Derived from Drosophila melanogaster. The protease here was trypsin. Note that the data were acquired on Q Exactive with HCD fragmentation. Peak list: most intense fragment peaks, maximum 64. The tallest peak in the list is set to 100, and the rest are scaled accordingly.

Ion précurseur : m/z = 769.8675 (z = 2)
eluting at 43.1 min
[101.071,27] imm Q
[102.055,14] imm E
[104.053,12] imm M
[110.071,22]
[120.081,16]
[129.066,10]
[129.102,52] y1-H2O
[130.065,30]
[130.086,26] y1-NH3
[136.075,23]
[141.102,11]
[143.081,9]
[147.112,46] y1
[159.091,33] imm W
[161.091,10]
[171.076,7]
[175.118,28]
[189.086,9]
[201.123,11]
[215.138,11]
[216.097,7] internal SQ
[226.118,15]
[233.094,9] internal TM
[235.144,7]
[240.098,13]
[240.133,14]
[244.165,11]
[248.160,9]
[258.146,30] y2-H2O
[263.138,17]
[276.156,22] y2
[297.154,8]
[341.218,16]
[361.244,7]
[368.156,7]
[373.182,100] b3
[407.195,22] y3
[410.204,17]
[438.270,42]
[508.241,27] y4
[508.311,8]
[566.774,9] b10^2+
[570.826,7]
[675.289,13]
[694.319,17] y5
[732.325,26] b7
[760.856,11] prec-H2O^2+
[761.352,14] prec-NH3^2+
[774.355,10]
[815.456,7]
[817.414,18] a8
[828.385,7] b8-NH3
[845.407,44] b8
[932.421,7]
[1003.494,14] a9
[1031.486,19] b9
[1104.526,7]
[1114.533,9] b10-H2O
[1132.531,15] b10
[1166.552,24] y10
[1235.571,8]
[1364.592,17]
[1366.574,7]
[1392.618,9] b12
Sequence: RTN[Deamidated]SGSQIWTMEK, high
PTMs: deamidation on N3
Chemical formula: C64H103N19O23S
Calculated mass: 1537.7195 Da
Cleavages seen: 7 of 12
Order taken from the database: R1-N3, S4-Q7